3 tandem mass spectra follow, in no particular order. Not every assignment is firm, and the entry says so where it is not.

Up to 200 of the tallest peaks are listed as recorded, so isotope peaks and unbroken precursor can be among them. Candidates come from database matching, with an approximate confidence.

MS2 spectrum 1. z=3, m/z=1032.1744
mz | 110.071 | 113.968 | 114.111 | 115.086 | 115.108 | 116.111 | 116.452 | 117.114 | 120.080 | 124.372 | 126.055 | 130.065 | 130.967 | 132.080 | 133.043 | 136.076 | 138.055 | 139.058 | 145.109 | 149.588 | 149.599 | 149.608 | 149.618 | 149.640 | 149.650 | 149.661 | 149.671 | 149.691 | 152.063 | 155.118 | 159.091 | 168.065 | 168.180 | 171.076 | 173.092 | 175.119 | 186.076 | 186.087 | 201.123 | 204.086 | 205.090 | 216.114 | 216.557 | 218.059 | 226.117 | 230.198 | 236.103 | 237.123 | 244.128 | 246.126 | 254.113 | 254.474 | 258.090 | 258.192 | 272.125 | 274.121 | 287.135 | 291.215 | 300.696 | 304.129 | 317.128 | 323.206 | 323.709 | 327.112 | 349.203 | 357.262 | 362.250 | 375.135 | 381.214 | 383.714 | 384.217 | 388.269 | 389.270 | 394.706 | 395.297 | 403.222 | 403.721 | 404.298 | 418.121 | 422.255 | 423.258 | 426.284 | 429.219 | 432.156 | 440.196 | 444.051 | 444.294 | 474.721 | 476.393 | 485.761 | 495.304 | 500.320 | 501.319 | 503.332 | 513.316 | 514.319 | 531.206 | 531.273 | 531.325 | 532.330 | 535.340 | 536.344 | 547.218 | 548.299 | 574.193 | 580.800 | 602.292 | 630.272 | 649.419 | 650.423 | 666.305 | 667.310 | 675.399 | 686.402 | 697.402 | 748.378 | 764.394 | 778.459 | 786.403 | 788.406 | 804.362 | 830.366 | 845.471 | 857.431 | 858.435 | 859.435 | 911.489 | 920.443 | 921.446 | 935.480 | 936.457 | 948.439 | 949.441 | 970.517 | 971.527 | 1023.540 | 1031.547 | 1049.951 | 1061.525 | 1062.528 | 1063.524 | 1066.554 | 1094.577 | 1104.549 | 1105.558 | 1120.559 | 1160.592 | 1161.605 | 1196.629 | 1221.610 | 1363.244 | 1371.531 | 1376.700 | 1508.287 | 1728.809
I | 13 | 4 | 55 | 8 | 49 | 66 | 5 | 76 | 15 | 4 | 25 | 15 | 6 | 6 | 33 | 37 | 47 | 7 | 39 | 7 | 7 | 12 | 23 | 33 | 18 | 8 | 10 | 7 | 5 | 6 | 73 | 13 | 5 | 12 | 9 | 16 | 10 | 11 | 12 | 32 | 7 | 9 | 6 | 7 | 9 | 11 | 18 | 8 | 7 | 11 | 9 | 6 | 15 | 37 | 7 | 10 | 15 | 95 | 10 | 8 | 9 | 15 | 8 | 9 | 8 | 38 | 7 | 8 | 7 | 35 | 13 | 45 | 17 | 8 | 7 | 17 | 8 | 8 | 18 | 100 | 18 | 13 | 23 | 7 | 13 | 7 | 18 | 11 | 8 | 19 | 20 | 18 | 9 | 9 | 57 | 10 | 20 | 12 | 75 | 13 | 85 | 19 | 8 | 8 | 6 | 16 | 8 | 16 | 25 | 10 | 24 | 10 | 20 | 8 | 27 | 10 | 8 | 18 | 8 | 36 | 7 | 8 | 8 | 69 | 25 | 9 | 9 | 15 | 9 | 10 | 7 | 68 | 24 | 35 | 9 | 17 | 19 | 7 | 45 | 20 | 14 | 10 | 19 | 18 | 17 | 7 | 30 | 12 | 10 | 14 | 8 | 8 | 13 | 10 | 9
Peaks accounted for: 114.111 [reporter]; 115.108 [reporter]; 116.111 [reporter]; 117.114 [reporter]; 133.043 [imm(C(cam))]; 136.076 [imm(Y)]; 145.109 [cleaved tag]; 159.091 [imm(W)]; 230.198 [a1]; 254.113 [internal-SSP-H2O]; 258.192 [b1]; 272.125 [internal-SSP]; 291.215 [y1]; 357.262 [b2]; 418.121 [internal-PC[+57.0215]C[+57.0215]]; 422.255 [y2]; 423.258 [y2 isotope]; 426.284 [b3-H2O]; 432.156 [internal-SSPC[+57.0215]]; 444.294 [b3]; 503.332 [a4]; 513.316 [b4-H2O]; 514.319 [b4-H2O isotope]; 531.206 [internal-PC[+57.0215]C[+57.0215]I]; 531.325 [b4]; 532.330 [b4 isotope]; 535.340 [y3]; 536.344 [y3 isotope]; 630.272 [internal-PC[+57.0215]C[+57.0215]IV]; 788.406 [b6]; 920.443 [a7]; 921.446 [a7 isotope]; 948.439 [b7]; 949.441 [b7 isotope]; 1061.525 [b8]; 1062.528 [b8 isotope]; 1063.524 [b8 2nd isotope]; 1066.554 [y7]; 1120.559 [y8-NH3]; 1160.592 [b9]; 1161.605 [b9 isotope]; 1221.610 [y9-NH3]; 1728.809 [y13-NH3]
Possible sequences: {"[+144.1021]-LVSSPC[+57.0215]C[+57.0215]IVTSTYGWTAN[+0.9840]MERIMK[+144.1021] via the M+1 peak": "90%"}
PTMs: an iTRAQ 4-plex tag on the N-terminus, carbamidomethylation on C6, carbamidomethylation on C7, deamidation on N18 and an iTRAQ 4-plex tag on K24
Chemical formula: C128[13C]6H217N33[15N]2O40S4
Calculated monoisotopic mass: 3092.5047 Da
Species: Mus musculus
Precursor neutral mass: 3093.501 Da (M+1 peak)

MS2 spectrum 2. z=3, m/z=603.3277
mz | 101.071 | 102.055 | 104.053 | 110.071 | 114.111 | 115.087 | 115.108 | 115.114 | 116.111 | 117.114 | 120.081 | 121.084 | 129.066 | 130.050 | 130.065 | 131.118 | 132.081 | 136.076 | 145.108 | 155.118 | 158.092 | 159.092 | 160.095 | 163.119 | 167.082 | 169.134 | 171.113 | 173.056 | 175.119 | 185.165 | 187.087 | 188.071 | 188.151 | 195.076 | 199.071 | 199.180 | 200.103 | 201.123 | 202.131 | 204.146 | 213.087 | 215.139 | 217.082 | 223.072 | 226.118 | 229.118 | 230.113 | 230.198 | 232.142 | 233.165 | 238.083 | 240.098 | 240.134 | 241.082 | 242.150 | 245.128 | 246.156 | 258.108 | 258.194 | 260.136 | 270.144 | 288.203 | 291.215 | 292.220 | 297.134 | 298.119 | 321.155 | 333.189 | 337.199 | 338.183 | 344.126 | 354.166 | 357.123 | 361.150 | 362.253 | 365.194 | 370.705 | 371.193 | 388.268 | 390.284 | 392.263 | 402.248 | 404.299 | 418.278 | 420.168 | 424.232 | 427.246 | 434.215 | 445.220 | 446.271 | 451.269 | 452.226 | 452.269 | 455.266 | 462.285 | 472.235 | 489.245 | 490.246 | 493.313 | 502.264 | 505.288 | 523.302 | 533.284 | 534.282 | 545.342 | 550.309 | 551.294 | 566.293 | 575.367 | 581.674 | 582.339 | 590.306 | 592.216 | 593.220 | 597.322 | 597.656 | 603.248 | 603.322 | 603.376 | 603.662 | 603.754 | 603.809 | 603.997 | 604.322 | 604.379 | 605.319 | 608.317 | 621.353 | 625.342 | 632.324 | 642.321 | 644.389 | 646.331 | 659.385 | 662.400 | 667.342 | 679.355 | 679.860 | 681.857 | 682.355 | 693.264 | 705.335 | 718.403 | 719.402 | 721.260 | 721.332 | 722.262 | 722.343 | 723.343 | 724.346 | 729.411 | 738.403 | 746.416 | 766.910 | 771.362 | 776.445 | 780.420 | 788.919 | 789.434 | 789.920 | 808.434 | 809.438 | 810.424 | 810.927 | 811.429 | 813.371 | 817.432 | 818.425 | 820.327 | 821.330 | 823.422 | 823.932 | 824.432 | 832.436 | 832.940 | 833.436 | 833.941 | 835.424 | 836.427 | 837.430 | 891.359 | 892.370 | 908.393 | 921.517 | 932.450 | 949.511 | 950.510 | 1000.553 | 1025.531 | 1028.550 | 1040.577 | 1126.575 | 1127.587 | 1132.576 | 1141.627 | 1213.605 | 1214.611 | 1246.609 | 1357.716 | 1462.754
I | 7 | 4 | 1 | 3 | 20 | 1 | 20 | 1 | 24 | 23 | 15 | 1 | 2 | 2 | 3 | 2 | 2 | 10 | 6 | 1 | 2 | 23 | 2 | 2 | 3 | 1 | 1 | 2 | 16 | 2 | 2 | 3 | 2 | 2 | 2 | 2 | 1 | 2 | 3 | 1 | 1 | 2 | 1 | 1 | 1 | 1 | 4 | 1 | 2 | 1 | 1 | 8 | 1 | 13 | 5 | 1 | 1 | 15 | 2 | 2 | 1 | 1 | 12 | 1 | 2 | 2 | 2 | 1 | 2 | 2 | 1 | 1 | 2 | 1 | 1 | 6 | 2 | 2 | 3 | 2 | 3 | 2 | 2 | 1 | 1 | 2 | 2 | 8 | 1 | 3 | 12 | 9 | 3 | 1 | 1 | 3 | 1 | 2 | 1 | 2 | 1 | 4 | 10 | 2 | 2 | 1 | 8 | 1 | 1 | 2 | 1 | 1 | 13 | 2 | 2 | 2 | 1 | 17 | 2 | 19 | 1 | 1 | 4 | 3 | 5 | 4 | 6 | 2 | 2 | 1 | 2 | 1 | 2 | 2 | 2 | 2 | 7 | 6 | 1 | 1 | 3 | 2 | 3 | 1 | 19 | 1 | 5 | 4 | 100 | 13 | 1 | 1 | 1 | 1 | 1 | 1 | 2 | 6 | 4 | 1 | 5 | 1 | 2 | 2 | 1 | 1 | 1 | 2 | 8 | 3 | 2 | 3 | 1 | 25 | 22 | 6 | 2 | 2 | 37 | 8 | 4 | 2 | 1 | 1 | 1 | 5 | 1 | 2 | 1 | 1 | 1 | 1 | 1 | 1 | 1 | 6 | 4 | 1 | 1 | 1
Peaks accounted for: -
Possible sequences: unassigned
Precursor neutral mass: 1806.961 Da

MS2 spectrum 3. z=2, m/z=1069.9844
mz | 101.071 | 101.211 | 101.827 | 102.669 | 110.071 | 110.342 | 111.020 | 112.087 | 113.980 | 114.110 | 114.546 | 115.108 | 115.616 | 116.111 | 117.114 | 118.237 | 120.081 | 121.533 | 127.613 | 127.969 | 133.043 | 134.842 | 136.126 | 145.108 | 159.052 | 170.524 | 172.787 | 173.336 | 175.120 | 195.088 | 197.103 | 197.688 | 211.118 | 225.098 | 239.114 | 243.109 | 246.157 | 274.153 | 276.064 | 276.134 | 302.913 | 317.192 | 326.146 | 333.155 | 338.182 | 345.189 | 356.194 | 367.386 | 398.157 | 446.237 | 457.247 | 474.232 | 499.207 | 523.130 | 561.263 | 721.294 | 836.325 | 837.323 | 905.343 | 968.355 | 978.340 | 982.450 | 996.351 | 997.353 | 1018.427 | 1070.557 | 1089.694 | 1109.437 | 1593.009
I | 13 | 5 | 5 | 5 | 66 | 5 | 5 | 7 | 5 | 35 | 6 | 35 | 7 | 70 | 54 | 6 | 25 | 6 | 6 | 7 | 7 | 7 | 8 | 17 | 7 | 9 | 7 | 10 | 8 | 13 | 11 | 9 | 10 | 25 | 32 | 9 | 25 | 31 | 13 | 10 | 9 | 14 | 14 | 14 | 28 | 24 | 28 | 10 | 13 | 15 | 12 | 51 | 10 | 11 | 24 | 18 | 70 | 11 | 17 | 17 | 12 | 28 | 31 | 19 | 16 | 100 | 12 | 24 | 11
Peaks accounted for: 101.071 [imm(Q)]; 110.071 [imm(H)]; 114.110 [reporter]; 115.108 [reporter]; 116.111 [reporter]; 117.114 [reporter]; 120.081 [imm(F)]; 133.043 [imm(C(cam))]; 145.108 [cleaved tag]; 197.103 [internal-HS-CO]; 211.118 [internal-TH-CO]; 225.098 [internal-HS]; 239.114 [internal-TH]; 246.157 [a1]; 274.153 [b1]; 276.064 [internal-C[+57.0215]D]; 276.134 [internal-FQ]; 317.192 [a2]; 326.146 [internal-THS]; 333.155 [internal-QGF]; 338.182 [y3-H2O]; 345.189 [b2]; 356.194 [y3]; 446.237 [a3]; 457.247 [y4]; 474.232 [b3]; 523.130 [internal-SC[+57.0215]DC[+57.0215]]; 561.263 [b4]; 721.294 [b5]; 836.325 [b6]; 837.323 [b6 isotope]; 968.355 [a7]; 978.340 [b7-H2O]; 996.351 [b7]; 997.353 [b7 isotope]; 1109.437 [b8]
Possible sequences: {"[+144.1021]-EAESC[+57.0215]DC[+57.0215]LQGFQLTHSL": "99%"}
PTMs: an iTRAQ 4-plex tag on the N-terminus, carbamidomethylation on C5 and carbamidomethylation on C7
Chemical formula: C86[13C]3H139N24[15N]O32S2
Calculated monoisotopic mass: 2137.9530 Da
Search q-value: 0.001
Precursor neutral mass: 2137.954 Da
Peptide ends: one end was not made by the enzyme

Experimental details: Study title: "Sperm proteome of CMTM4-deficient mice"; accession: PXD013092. Taxonomy: Mus musculus. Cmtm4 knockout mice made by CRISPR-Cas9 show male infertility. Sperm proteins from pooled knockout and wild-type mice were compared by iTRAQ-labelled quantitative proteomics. The sample: material: sperm; itraq mix: Cmtm4 knockout and wild type. Proteolysis: trypsin. Source instrument: Q Exactive.